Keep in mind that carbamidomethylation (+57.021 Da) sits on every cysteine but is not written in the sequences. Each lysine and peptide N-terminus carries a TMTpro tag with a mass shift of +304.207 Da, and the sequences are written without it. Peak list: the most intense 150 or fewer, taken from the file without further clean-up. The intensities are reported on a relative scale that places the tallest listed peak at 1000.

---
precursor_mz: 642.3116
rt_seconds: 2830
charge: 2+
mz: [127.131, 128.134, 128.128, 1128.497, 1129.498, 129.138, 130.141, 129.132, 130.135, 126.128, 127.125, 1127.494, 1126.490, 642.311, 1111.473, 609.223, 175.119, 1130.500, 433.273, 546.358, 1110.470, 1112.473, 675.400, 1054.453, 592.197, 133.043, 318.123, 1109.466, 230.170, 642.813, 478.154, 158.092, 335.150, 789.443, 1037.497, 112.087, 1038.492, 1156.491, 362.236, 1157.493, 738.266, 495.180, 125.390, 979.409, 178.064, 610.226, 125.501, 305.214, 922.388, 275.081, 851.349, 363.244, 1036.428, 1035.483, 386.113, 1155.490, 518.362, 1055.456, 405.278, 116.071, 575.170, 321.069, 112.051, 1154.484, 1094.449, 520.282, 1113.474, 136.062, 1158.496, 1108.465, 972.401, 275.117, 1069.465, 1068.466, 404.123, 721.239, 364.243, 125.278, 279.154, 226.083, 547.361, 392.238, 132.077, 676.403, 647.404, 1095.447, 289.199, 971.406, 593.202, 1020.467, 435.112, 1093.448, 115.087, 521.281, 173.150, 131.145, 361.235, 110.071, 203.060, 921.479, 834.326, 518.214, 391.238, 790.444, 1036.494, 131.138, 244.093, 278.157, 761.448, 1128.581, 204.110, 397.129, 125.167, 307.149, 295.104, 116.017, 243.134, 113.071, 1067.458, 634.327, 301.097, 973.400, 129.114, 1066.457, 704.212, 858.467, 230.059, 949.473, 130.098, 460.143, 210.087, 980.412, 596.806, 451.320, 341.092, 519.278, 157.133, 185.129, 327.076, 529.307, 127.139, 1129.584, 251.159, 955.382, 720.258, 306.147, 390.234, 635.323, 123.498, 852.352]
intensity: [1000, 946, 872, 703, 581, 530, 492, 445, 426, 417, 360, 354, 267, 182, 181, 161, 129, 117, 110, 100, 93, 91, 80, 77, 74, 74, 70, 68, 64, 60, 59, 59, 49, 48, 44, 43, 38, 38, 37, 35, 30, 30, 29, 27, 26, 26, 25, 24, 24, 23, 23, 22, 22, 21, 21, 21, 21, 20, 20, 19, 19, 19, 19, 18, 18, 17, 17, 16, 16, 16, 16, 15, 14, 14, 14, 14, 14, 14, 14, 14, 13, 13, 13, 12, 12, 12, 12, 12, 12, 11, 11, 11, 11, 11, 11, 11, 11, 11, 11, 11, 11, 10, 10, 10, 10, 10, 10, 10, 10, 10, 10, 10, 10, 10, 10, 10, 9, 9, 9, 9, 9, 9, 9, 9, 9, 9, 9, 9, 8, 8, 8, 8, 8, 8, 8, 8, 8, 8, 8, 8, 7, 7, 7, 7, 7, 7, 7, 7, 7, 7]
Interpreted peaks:
y1 +R: 175.119
y2 +C: 335.150
y3 +C: 495.180
y4 +N: 609.223
y5 +E: 738.266
y6 +I: 851.349
y7 +A: 922.388
b1 +G: 362.236
b2 +A: 433.273
b3 +I: 546.358
b4 +E: 675.400
b5 +N: 789.443
b6 +C: 949.473
y1-NH3: 158.092
y2-NH3: 318.123
y3-NH3: 478.154
y4-NH3: 592.197
y5-H2O: 720.258
y5-NH3: 721.239
y6-NH3: 834.326
a2: 405.278
a3: 518.362
a4: 647.404
a5: 761.448
a6: 921.479
parent++: 642.311
int(ENC-H2O): 386.113
int(ENC): 404.123
int(NCC): 435.112
R-NH3 immonium: 112.087
R immonium: 129.114
C(cam) immonium: 133.043
whole tag: 305.214
reporter ion: 126.128
reporter ion: 127.125
reporter ion: 127.131
reporter ion: 127.139
reporter ion: 128.128
reporter ion: 128.134
reporter ion: 129.132
reporter ion: 129.138
reporter ion: 130.135
reporter ion: 130.141
reporter ion: 131.138
reporter ion: 131.145
b3 M+1: 547.361
y4-NH3 M+1: 593.202
y4 M+1: 610.226
parent++ M+1: 642.813
b4 M+1: 676.403
b5 M+1: 790.444
y6 M+1: 852.352
Hits:
1) GAIENCCR (99%)
Modified residues: only the fixed ones
Chemical formula: C44[13C]7H87N15[15N]2O17S2
Bond coverage: 7 of 7
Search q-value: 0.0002
Source protein: Insulin-like growth factor 2 mRNA-binding protein 1 (IGF2BP1, Q9NZI8)
Organism: Homo sapiens
Observed mass: 1282.609 Da

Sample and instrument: The sample comes from Homo sapiens. The digesting enzyme was trypsin. Fragmentation: HCD; instrument: Orbitrap Exploris 480.